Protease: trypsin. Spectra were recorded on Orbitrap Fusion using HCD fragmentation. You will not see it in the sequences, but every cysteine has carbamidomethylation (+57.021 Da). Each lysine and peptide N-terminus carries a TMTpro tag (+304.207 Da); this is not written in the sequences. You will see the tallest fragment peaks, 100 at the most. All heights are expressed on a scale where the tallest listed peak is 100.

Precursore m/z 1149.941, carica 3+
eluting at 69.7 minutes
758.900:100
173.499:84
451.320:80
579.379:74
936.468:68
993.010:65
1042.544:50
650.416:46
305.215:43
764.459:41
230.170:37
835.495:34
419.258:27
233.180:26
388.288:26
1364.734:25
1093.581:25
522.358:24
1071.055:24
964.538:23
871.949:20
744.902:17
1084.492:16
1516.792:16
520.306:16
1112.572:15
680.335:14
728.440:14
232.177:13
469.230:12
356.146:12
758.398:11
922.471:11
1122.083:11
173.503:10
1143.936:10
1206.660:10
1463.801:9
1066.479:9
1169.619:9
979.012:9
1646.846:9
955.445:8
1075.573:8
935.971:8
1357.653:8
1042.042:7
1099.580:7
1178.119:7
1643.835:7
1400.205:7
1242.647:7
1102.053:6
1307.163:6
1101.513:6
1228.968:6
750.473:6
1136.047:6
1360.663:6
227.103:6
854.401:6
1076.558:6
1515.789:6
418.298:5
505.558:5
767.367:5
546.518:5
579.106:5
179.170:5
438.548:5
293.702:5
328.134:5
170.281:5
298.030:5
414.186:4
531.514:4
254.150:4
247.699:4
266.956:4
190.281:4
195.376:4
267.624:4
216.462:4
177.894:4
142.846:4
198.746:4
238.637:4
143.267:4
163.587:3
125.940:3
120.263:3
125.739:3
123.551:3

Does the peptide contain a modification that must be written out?
No reportable modification.

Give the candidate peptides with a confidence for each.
{"NTCSSTEKPEELVGTLEEANAGAK": "99%"}

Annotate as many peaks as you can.
451.320 is y1, 522.358 is y2, 579.379 is y3, 650.416 is y4, 764.459 is y5, 835.495 is y6, 964.538 is y7, 1093.581 is y8, 1206.660 is y9, 1364.734 is y11, 1463.801 is y12, 419.258 is b1, 520.306 is b2, 680.335 is b3, 767.367 is b4, 854.401 is b5, 955.445 is b6, 1084.492 is b7, 1516.792 is b8, 758.900 is b8²⁺, 871.949 is b10²⁺, 936.468 is b11²⁺, 993.010 is b12²⁺, 1042.544 is b13²⁺, 1071.055 is b14²⁺, 1178.119 is b16²⁺, 1242.647 is b17²⁺, 1307.163 is b18²⁺, 1075.573 is y8-H2O, 1076.558 is y8-NH3, 1066.479 is b7-H2O, 1112.572 is b15-H2O²⁺, 1169.619 is b16-NH3²⁺, 1143.936 is precursor-H2O³⁺, 227.103 is PE internal, 356.146 is PEE internal, 469.230 is PEEL internal, 305.215 is intact tag

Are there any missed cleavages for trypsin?
Missed cleavages: none.